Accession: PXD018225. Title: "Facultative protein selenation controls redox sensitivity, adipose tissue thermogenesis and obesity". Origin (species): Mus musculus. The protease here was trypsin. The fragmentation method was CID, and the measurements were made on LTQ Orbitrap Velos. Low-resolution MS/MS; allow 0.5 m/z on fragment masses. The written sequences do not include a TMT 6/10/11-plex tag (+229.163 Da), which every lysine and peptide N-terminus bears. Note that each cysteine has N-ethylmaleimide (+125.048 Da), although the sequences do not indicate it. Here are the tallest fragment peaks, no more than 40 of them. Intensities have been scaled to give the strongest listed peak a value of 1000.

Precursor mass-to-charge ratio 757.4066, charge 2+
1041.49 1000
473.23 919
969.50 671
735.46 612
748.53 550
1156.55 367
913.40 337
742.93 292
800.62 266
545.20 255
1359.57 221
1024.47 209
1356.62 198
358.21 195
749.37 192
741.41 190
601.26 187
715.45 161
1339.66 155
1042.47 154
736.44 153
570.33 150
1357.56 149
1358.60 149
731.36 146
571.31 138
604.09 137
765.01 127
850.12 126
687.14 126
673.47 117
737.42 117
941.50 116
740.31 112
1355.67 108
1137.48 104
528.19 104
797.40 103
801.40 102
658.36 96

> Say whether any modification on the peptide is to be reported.
No, nothing to report.

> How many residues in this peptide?
12 residues.

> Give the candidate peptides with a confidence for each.
QDQGTPLPAMAR
Reliability: 99%

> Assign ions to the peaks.
y5 = 545.20, y9 = 913.40, y10 = 1041.49, y11 = 1156.55, b1 = 358.21, b2 = 473.23, b3 = 601.26, b7 = 969.50, b9 = 1137.48, b11 = 1339.66, y5-NH3 = 528.19, y10-NH3 = 1024.47, b5-H2O = 741.41, a5 = 731.36, a7 = 941.50, b4 or y6 = 658.36, precursor-H2O(2+) = 748.53, y10 isotope = 1042.47

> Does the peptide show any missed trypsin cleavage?
No missed sites.

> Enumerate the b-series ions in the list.
b1, b2, b3, b7, b9 and b11.

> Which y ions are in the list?
y5, y9, y10 and y11.